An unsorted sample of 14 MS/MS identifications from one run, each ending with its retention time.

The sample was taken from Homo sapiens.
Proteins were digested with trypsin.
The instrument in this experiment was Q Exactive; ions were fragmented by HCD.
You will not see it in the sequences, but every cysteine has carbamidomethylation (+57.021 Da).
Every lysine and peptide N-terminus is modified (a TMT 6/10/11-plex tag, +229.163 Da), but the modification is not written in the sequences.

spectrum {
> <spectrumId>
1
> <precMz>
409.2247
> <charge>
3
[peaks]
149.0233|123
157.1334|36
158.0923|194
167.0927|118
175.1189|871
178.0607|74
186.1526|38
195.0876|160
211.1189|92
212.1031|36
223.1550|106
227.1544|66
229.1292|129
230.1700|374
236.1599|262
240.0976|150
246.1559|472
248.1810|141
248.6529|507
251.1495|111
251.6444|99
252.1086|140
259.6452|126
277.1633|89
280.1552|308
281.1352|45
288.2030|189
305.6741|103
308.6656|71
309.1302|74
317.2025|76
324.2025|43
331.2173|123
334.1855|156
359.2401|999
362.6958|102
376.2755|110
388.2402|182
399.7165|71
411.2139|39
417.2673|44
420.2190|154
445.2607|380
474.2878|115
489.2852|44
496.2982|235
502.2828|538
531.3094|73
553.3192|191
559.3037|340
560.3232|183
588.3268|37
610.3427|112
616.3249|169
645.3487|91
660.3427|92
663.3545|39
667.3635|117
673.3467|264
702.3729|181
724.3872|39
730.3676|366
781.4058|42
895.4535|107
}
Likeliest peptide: TGGGGGGGHLAR
Chance of being right: 99%
Fragment annotation: [(175.12, "y1+ +R"), (246.16, "y2+ +A"), (359.24, "y3+ +L"), (496.30, "y4+ +H"), (248.65, "y4++"), (553.32, "y5+ +G"), (277.16, "y5++"), (610.34, "y6+ +G"), (305.67, "y6++"), (667.36, "y7+ +G"), (334.19, "y7++"), (724.39, "y8+ +G"), (362.70, "y8++"), (781.41, "y9+ +G"), (895.45, "y11+ +GG"), (331.22, "b1+ +T"), (388.24, "b2+ +G"), (445.26, "b3+ +G"), (502.28, "b4+ +G"), (559.30, "b5+ +G"), (616.32, "b6+ +G"), (673.35, "b7+ +G"), (730.37, "b8+ +G"), (158.09, "y1-NH3+"), (229.13, "y2-NH3+"), (417.27, "a3+"), (474.29, "a4+"), (531.31, "a5+"), (588.33, "a6+"), (645.35, "a7+"), (702.37, "a8+"), (167.09, "int GH-CO"), (195.09, "int GH"), (223.16, "int HL-CO"), (251.15, "int HL"), (252.11, "int GGH"), (309.13, "int GGGH"), (230.17, "tag ion")]
Elution time: 51.6 minutes

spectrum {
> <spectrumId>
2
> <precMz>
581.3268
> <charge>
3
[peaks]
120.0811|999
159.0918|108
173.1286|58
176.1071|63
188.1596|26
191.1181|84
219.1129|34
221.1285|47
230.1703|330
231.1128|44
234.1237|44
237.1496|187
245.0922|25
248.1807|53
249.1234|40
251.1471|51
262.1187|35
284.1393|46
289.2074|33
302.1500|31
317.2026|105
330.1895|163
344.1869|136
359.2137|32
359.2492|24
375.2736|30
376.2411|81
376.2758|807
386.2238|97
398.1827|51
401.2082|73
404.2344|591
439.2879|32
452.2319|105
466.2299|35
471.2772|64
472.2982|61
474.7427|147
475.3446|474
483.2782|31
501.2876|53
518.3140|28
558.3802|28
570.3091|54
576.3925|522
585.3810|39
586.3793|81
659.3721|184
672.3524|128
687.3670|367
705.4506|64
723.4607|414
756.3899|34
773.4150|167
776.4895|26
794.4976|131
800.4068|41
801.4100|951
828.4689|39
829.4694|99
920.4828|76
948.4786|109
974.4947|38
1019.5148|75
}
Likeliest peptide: SSPWNFAFTVK
Chance of being right: 99%
Fragment annotation: [(376.28, "y1+ +K"), (475.34, "y2+ +V"), (576.39, "y3+ +T"), (723.46, "y4+ +F"), (794.50, "y5+ +A"), (317.20, "b1+ +S"), (404.23, "b2+ +S"), (501.29, "b3+ +P"), (687.37, "b4+ +W"), (801.41, "b5+ +N"), (948.48, "b6+ +F"), (1019.51, "b7+ +A"), (359.25, "y1-NH3+"), (558.38, "y3-H2O+"), (705.45, "y4-H2O+"), (776.49, "y5-H2O+"), (386.22, "b2-H2O+"), (483.28, "b3-H2O+"), (289.21, "a1+"), (376.24, "a2+"), (659.37, "a4+"), (773.42, "a5+"), (920.48, "a6+"), (191.12, "int FA-CO"), (219.11, "int FA"), (221.13, "int FT-CO"), (231.11, "int FT-H2O"), (234.12, "int NF-CO"), (249.12, "int FT"), (262.12, "int NF"), (284.14, "int PW"), (398.18, "int PWN"), (120.08, "immonium F"), (159.09, "immonium W"), (230.17, "tag ion")]
Elution time: 166.7 minutes

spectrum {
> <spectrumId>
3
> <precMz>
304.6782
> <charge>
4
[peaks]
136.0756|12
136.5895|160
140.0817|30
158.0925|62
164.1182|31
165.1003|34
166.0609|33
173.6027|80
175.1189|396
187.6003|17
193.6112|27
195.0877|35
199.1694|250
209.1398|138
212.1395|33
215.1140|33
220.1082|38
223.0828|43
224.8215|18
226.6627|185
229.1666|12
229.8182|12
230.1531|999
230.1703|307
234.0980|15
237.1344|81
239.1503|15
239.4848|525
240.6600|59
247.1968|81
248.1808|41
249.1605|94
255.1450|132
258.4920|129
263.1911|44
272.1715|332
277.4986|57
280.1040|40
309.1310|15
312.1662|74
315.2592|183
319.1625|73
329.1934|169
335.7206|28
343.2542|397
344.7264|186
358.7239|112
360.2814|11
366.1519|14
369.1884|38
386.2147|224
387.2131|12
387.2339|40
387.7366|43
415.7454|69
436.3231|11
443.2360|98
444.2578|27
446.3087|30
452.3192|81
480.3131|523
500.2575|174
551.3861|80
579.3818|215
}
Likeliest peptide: LTELSGNPR
Chance of being right: 95%
Fragment annotation: [(175.12, "y1+ +R"), (272.17, "y2+ +P"), (136.59, "y2++"), (386.21, "y3+ +N"), (193.61, "y3++"), (443.24, "y4+ +G"), (343.25, "b1+ +L"), (158.09, "y1-NH3+"), (255.15, "y2-NH3+"), (369.19, "y3-NH3+"), (315.26, "a1+"), (230.17, "tag ion")]
Elution time: 56.7 minutes

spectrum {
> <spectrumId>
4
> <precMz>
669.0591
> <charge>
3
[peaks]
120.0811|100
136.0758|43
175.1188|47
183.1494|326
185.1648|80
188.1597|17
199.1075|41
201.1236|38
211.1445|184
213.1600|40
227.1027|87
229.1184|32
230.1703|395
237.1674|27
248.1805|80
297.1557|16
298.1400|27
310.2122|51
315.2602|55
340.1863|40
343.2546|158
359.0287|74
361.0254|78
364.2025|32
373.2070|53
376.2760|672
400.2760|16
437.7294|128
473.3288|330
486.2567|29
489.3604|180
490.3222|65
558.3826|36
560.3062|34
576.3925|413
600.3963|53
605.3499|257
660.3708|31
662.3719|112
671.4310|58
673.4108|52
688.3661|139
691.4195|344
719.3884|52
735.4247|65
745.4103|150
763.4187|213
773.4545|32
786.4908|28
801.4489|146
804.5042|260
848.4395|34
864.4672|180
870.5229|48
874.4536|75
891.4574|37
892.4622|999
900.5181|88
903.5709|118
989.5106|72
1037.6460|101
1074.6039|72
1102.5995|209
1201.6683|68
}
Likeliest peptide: LFDGTEPIVLDSLK
Chance of being right: 99%
Fragment annotation: [(376.28, "y1+ +K"), (489.36, "y2+ +L"), (576.39, "y3+ +S"), (691.42, "y4+ +D"), (804.50, "y5+ +L"), (903.57, "y6+ +V"), (343.25, "b1+ +L"), (490.32, "b2+ +F"), (605.35, "b3+ +D"), (662.37, "b4+ +G"), (763.42, "b5+ +T"), (892.46, "b6+ +E"), (989.51, "b7+ +P"), (1102.60, "b8+ +I"), (1201.67, "b9+ +V"), (558.38, "y3-H2O+"), (673.41, "y4-H2O+"), (786.49, "y5-H2O+"), (745.41, "b5-H2O+"), (874.45, "b6-H2O+"), (315.26, "a1+"), (735.42, "a5+"), (864.47, "a6+"), (1074.60, "a8+"), (183.15, "int PI-CO"), (185.16, "int IV-CO"), (199.11, "int EP-CO"), (201.12, "int SL"), (211.14, "int PI"), (213.16, "int IV"), (227.10, "int EP"), (229.12, "int LD"), (310.21, "int PIV"), (340.19, "int EPI"), (120.08, "immonium F"), (230.17, "tag ion")]
Elution time: 173.9 minutes

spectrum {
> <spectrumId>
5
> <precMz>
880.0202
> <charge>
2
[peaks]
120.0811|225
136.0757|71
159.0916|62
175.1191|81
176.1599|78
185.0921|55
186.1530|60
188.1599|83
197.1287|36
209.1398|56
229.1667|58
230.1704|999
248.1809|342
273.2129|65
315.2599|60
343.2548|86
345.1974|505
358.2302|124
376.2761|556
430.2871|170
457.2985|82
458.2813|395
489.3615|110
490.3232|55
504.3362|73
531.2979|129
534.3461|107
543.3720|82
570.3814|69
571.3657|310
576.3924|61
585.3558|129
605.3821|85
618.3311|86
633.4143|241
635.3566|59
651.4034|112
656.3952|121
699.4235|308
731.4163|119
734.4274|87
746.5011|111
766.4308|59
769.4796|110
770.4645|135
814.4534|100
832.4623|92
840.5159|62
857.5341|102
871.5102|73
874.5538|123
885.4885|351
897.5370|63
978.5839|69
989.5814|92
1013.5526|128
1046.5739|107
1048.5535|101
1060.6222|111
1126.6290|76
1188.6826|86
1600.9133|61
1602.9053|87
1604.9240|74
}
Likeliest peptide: DLLQADQLGSLK
Chance of being right: 99%
Fragment annotation: [(376.28, "y1+ +K"), (489.36, "y2+ +L"), (576.39, "y3+ +S"), (633.41, "y4+ +G"), (746.50, "y5+ +L"), (874.55, "y6+ +Q"), (989.58, "y7+ +D"), (1060.62, "y8+ +A"), (1188.68, "y9+ +Q"), (345.20, "b1+ +D"), (458.28, "b2+ +L"), (571.37, "b3+ +L"), (699.42, "b4+ +Q"), (770.46, "b5+ +A"), (885.49, "b6+ +D"), (1013.55, "b7+ +Q"), (1126.63, "b8+ +L"), (857.53, "y6-NH3+"), (430.29, "a2+"), (543.37, "a3+"), (871.51, "precursor-NH3++"), (230.17, "tag ion")]
Elution time: 156.6 minutes

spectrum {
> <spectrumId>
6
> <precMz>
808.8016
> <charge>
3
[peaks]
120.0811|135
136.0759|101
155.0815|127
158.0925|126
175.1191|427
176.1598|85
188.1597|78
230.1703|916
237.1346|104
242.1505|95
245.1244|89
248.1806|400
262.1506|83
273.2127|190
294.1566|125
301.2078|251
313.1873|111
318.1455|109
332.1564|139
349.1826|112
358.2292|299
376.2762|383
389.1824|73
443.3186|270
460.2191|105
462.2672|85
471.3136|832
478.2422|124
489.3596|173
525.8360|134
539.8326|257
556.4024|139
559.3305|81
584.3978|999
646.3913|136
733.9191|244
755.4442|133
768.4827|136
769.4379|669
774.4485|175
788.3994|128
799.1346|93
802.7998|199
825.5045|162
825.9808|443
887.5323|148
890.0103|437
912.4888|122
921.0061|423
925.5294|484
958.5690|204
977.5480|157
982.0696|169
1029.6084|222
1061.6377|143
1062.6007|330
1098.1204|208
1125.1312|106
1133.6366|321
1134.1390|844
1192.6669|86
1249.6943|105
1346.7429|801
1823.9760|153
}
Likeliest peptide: AGLLPSGPRPGYAAIQALLSSR
Chance of being right: 99%
Fragment annotation: [(175.12, "y1+ +R"), (262.15, "y2+ +S"), (349.18, "y3+ +S"), (462.27, "y4+ +L"), (646.39, "y6+ +AL"), (774.45, "y7+ +Q"), (887.53, "y8+ +I"), (958.57, "y9+ +A"), (1029.61, "y10+ +A"), (1192.67, "y11+ +Y"), (1249.69, "y12+ +G"), (1346.74, "y13+ +P"), (921.01, "y18++"), (977.55, "y19++ +L"), (1062.60, "y21++ +GL"), (301.21, "b1+ +A"), (358.23, "b2+ +G"), (471.31, "b3+ +L"), (584.40, "b4+ +L"), (768.48, "b6+ +PS"), (825.50, "b7+ +G"), (539.83, "b9++ +PR"), (733.92, "b13++"), (769.44, "b14++ +A"), (825.98, "b15++ +I"), (890.01, "b16++ +Q"), (925.53, "b17++ +A"), (982.07, "b18++ +L"), (158.09, "y1-NH3+"), (245.12, "y2-NH3+"), (332.16, "y3-NH3+"), (1823.98, "y18-NH3+"), (912.49, "y18-NH3++"), (1061.64, "b9-NH3+"), (273.21, "a1+"), (443.32, "a3+"), (556.40, "a4+"), (802.80, "precursor-H2O+++"), (155.08, "int GP"), (242.15, "int IQ"), (313.19, "int AIQ"), (318.15, "int PGY"), (389.18, "int PGYA"), (460.22, "int PGYAA"), (136.08, "immonium Y"), (230.17, "tag ion")]
Elution time: 165.0 minutes

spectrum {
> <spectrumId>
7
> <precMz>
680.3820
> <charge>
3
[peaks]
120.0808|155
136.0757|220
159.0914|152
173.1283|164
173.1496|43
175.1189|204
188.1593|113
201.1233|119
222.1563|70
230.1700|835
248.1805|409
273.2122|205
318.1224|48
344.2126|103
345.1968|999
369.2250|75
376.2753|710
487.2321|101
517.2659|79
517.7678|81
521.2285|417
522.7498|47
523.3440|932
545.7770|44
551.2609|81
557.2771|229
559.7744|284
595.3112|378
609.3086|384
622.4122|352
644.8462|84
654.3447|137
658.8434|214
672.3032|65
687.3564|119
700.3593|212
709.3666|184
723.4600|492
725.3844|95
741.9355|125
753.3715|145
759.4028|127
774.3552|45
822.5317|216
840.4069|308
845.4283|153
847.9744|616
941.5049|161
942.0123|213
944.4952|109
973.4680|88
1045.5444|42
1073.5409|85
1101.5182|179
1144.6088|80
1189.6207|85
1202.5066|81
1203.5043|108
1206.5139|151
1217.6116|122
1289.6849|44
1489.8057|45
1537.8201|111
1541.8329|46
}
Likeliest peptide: DPDRGYGAGVVTVFK
Chance of being right: 99%
Fragment annotation: [(376.28, "y1+ +K"), (523.34, "y2+ +F"), (622.41, "y3+ +V"), (723.46, "y4+ +T"), (822.53, "y5+ +V"), (741.94, "y12++"), (847.97, "y14++ +PD"), (345.20, "b1+ +D"), (557.28, "b3+ +PD"), (559.77, "b9++"), (1217.61, "b10+ +V"), (609.31, "b10++"), (658.84, "b11++ +V"), (709.37, "b12++ +T"), (753.37, "b5-NH3+"), (487.23, "b7-NH3++"), (522.75, "b8-NH3++"), (1101.52, "b9-NH3+"), (551.26, "b9-NH3++"), (700.36, "b12-H2O++"), (1189.62, "a10+"), (173.13, "int VT-CO"), (201.12, "int VT"), (120.08, "immonium F"), (136.08, "immonium Y"), (230.17, "tag ion")]
Elution time: 138.6 minutes

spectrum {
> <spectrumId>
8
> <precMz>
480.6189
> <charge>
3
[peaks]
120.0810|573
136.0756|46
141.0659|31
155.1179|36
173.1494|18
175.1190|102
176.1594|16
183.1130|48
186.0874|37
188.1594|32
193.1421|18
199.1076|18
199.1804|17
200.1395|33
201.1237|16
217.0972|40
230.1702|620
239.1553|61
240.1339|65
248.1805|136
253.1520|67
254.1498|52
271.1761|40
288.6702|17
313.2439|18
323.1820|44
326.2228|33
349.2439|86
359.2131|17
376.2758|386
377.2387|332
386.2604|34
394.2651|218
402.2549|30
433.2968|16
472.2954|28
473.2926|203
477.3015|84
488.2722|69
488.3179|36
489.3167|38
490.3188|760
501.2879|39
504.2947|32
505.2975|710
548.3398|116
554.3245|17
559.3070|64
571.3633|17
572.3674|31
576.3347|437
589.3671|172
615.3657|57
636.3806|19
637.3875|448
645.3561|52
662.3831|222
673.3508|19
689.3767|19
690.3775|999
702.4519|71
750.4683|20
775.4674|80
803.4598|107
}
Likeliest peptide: FQANIFNK
Chance of being right: 99%
Fragment annotation: [(376.28, "y1+ +K"), (490.32, "y2+ +N"), (637.39, "y3+ +F"), (750.47, "y4+ +I"), (377.24, "b1+ +F"), (505.30, "b2+ +Q"), (576.33, "b3+ +A"), (690.38, "b4+ +N"), (803.46, "b5+ +I"), (473.29, "y2-NH3+"), (488.27, "b2-NH3+"), (559.31, "b3-NH3+"), (673.35, "b4-NH3+"), (349.24, "a1+"), (477.30, "a2+"), (548.34, "a3+"), (662.38, "a4+"), (775.47, "a5+"), (186.09, "int AN"), (120.08, "immonium F"), (230.17, "tag ion")]
Elution time: 149.5 minutes

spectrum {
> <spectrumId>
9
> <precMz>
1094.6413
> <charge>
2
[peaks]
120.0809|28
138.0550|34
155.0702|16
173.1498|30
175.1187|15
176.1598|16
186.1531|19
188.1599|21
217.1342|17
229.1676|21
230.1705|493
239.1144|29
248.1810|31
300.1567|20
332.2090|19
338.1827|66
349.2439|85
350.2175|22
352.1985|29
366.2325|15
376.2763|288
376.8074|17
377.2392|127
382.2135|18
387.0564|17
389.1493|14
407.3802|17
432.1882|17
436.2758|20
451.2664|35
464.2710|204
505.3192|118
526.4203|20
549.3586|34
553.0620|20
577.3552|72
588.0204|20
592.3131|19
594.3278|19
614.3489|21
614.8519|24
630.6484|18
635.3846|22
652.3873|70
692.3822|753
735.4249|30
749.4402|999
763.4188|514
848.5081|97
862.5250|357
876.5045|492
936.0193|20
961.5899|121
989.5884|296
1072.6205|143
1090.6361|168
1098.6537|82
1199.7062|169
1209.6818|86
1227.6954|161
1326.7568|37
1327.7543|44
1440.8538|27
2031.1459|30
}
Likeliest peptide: FSLDALITHVLPFEK
Chance of being right: 99%
Fragment annotation: [(376.28, "y1+ +K"), (505.32, "y2+ +E"), (652.39, "y3+ +F"), (749.44, "y4+ +P"), (862.53, "y5+ +L"), (961.59, "y6+ +V"), (1098.65, "y7+ +H"), (1199.71, "y8+ +T"), (377.24, "b1+ +F"), (464.27, "b2+ +S"), (577.36, "b3+ +L"), (692.38, "b4+ +D"), (763.42, "b5+ +A"), (876.50, "b6+ +L"), (989.59, "b7+ +I"), (1090.64, "b8+ +T"), (1227.70, "b9+ +H"), (614.35, "b9++"), (1326.76, "b10+ +V"), (1072.62, "b8-H2O+"), (1209.68, "b9-H2O+"), (349.24, "a1+"), (436.28, "a2+"), (549.36, "a3+"), (735.42, "a5+"), (848.51, "a6+"), (239.11, "int TH"), (300.16, "int LDA"), (338.18, "int THV"), (350.22, "int HVL"), (352.20, "int ITH"), (451.27, "int ITHV"), (120.08, "immonium F"), (230.17, "tag ion"), (614.85, "b9++ isotope"), (1327.75, "b10+ isotope")]
Elution time: 178.5 minutes

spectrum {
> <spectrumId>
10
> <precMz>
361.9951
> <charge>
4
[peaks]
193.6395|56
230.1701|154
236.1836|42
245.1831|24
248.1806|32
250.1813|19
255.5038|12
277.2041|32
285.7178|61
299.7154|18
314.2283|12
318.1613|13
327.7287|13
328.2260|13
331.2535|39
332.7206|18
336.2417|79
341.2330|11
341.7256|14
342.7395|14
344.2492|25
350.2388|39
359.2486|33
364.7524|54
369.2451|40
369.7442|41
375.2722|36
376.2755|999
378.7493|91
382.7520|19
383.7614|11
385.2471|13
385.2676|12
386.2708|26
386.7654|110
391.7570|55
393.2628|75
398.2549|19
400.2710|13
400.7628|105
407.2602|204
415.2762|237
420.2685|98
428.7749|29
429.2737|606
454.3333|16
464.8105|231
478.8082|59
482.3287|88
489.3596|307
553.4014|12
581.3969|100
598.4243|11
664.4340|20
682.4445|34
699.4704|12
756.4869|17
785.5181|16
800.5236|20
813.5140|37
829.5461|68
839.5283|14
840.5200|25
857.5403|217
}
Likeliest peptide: RLVTTGVLK
Chance of being right: 99%
Fragment annotation: [(376.28, "y1+ +K"), (489.36, "y2+ +L"), (245.18, "y2++"), (386.27, "b1+ +R"), (193.64, "b1++"), (250.18, "b2++ +L"), (598.42, "b3+ +V"), (299.72, "b3++"), (699.47, "b4+ +T"), (350.24, "b4++"), (800.52, "b5+ +T"), (400.76, "b5++"), (857.54, "b6+ +G"), (429.27, "b6++"), (478.81, "b7++ +V"), (359.25, "y1-NH3+"), (482.33, "b2-NH3+"), (581.40, "b3-NH3+"), (682.44, "b4-NH3+"), (341.23, "b4-H2O++"), (341.73, "b4-NH3++"), (391.76, "b5-H2O++"), (839.53, "b6-H2O+"), (840.52, "b6-NH3+"), (420.27, "b6-H2O++"), (829.55, "a6+"), (230.17, "tag ion")]
Elution time: 112.1 minutes

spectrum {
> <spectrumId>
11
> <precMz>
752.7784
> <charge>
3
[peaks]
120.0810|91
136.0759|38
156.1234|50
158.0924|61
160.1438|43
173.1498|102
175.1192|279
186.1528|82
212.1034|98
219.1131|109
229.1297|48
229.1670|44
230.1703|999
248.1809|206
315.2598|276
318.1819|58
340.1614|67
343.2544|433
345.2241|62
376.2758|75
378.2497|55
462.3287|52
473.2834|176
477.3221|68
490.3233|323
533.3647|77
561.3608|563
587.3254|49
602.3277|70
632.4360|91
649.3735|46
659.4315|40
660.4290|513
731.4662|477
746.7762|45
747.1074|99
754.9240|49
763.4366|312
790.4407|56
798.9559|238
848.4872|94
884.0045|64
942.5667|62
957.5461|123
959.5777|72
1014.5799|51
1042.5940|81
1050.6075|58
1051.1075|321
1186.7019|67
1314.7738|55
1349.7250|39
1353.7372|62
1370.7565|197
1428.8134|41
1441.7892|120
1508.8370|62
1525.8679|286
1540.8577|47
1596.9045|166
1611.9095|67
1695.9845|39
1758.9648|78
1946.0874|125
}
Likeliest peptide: LFAVAPNQNLKEQGLR
Chance of being right: 99%
Fragment annotation: [(175.12, "y1+ +R"), (345.22, "y3+ +GL"), (473.28, "y4+ +Q"), (602.33, "y5+ +E"), (959.58, "y6+ +K"), (1186.70, "y8+ +NL"), (1314.77, "y9+ +Q"), (1428.81, "y10+ +N"), (1525.87, "y11+ +P"), (763.44, "y11++"), (1596.90, "y12+ +A"), (798.96, "y12++"), (1695.98, "y13+ +V"), (848.49, "y13++"), (884.00, "y14++ +A"), (957.55, "y15++ +F"), (343.25, "b1+ +L"), (490.32, "b2+ +F"), (561.36, "b3+ +A"), (660.43, "b4+ +V"), (731.47, "b5+ +A"), (942.57, "b7+ +PN"), (158.09, "y1-NH3+"), (649.37, "y9-NH3++"), (1508.84, "y11-NH3+"), (754.92, "y11-NH3++"), (790.44, "y12-NH3++"), (315.26, "a1+"), (462.33, "a2+"), (533.36, "a3+"), (632.44, "a4+"), (746.78, "precursor-H2O+++"), (747.11, "precursor-NH3+++"), (212.10, "int PN"), (219.11, "int FA"), (318.18, "int FAV"), (340.16, "int PNQ"), (120.08, "immonium F"), (230.17, "tag ion")]
Elution time: 141.9 minutes

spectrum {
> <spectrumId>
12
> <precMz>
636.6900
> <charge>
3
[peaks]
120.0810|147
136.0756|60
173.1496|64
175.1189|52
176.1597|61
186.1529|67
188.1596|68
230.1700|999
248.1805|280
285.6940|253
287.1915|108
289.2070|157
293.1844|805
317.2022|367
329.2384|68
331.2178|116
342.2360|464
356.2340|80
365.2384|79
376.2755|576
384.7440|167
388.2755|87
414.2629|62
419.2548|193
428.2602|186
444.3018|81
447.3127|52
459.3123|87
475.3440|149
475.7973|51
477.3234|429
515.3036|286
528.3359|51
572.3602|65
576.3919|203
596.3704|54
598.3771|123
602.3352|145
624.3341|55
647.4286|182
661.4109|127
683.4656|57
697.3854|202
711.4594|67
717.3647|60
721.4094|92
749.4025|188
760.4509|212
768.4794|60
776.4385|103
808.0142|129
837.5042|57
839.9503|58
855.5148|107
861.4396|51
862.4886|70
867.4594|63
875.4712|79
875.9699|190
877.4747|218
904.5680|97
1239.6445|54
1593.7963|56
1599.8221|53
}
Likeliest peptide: GLDSFLNRDGEVK
Chance of being right: 99%
Fragment annotation: [(376.28, "y1+ +K"), (475.34, "y2+ +V"), (661.41, "y4+ +GE"), (776.44, "y5+ +D"), (697.39, "y10++"), (287.19, "b1+ +G"), (515.30, "b3+ +LD"), (602.34, "b4+ +S"), (749.40, "b5+ +F"), (862.49, "b6+ +L"), (624.33, "b9++ +NRD"), (717.36, "b11++ +GE"), (721.41, "a5+"), (120.08, "immonium F"), (230.17, "tag ion")]
Elution time: 138.2 minutes

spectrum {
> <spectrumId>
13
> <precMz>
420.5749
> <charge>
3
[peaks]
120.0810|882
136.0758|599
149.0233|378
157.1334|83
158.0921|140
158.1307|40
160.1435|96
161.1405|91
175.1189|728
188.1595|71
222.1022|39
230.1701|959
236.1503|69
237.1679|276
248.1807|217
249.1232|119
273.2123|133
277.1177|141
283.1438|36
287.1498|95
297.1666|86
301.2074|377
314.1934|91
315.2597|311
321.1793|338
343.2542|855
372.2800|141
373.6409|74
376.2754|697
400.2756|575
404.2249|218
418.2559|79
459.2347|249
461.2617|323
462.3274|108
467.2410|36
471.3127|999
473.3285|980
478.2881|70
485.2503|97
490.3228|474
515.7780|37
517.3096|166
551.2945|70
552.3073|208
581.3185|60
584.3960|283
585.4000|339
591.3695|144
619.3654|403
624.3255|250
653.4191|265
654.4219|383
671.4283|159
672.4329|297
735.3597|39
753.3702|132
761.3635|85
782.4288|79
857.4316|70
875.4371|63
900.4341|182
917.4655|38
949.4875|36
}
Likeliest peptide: IFEYFRR
Chance of being right: 98%
Fragment annotation: [(175.12, "y1+ +R"), (478.29, "y3+ +FR"), (321.18, "y4++ +Y"), (917.47, "y6+ +FE"), (459.23, "y6++"), (343.25, "b1+ +I"), (490.32, "b2+ +F"), (619.37, "b3+ +E"), (782.43, "b4+ +Y"), (158.09, "y1-NH3+"), (314.19, "y2-NH3+"), (461.26, "y3-NH3+"), (624.33, "y4-NH3+"), (753.37, "y5-NH3+"), (900.43, "y6-NH3+"), (315.26, "a1+"), (462.33, "a2+"), (591.37, "a3+"), (467.24, "int YFR"), (120.08, "immonium F"), (136.08, "immonium Y"), (230.17, "tag ion")]
Elution time: 140.9 minutes

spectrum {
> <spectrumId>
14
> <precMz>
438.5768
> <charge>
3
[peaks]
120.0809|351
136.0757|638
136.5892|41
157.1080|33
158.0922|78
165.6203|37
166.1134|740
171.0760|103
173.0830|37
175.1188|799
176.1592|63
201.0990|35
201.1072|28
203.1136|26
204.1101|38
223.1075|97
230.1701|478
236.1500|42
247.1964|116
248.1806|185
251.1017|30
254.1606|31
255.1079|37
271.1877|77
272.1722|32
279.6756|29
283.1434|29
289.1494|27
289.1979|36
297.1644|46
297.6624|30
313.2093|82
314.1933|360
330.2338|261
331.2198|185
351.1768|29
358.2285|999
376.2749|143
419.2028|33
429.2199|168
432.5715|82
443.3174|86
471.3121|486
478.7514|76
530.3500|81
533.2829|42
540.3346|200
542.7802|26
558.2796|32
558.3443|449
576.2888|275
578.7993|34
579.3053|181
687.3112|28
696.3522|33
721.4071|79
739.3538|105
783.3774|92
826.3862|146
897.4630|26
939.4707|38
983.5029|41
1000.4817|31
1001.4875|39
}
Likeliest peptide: QLSYFDRR
Chance of being right: 99%
Fragment annotation: [(175.12, "y1+ +R"), (331.22, "y2+ +R"), (166.11, "y2++"), (297.16, "y4++ +FD"), (478.75, "y7++ +LSY"), (358.23, "b1+ +Q"), (471.31, "b2+ +L"), (558.34, "b3+ +S"), (721.41, "b4+ +Y"), (983.50, "b6+ +FD"), (157.11, "y1-H2O+"), (158.09, "y1-NH3+"), (313.21, "y2-H2O+"), (314.19, "y2-NH3+"), (429.22, "y3-NH3+"), (576.29, "y4-NH3+"), (739.35, "y5-NH3+"), (826.39, "y6-NH3+"), (939.47, "y7-NH3+"), (540.33, "b3-H2O+"), (330.23, "a1+"), (443.32, "a2+"), (530.35, "a3+"), (432.57, "precursor-H2O+++"), (223.11, "int SY-CO"), (251.10, "int SY"), (419.20, "int FDR"), (120.08, "immonium F"), (136.08, "immonium Y"), (230.17, "tag ion")]
Elution time: 103.7 minutes